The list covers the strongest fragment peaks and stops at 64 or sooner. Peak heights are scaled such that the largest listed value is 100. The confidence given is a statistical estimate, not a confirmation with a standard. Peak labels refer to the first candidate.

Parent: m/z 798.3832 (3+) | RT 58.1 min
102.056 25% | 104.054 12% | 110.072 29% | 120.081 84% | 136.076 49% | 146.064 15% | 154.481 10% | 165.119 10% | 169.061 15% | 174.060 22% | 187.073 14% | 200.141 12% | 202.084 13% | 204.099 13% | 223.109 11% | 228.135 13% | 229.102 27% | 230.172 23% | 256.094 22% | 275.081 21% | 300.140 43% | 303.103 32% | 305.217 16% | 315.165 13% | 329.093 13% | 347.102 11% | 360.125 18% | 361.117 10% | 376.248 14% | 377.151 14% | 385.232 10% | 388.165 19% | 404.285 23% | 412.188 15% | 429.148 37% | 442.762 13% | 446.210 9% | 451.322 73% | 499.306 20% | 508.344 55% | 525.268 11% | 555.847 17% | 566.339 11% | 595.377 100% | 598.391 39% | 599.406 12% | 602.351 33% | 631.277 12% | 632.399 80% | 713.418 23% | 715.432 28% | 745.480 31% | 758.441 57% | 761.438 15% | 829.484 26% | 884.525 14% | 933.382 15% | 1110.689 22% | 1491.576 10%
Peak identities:
- y3, 595.377
- y1, 451.322
- y4, 758.441
- y2, 508.344
- immonium Y, 136.076
- b2, 303.103
- y5, 829.484
- immonium E, 102.056
- b1, 174.060
- int IC[+57.0215]N, 388.165
- b3, 360.125
- intact tag, 305.217
- b8, 933.382
- a1, 146.064
- int EGC[+57.0215]-18, 329.093
- int SNI, 315.165
- immonium M, 104.054
- int EGC[+57.0215], 347.102
- int SNIM, 446.210
Best candidate: [+42.0106]-MEGC[+57.0215]VSNIMIC[+57.0215]NLAYSGK[+304.2071]
Match probability: 99%
Error: +2.4 ppm; Intensity explained: 40%; Bonds covered: 9 of 17; Observed mass: 2392.128 Da; Order not shown by the fragments: C4-I8, M9-L13

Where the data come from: The sample comes from Mus musculus. Sample details: material: medial prefrontal cortex. Protease for the digest: trypsin. Instrument used: Orbitrap Fusion Lumos.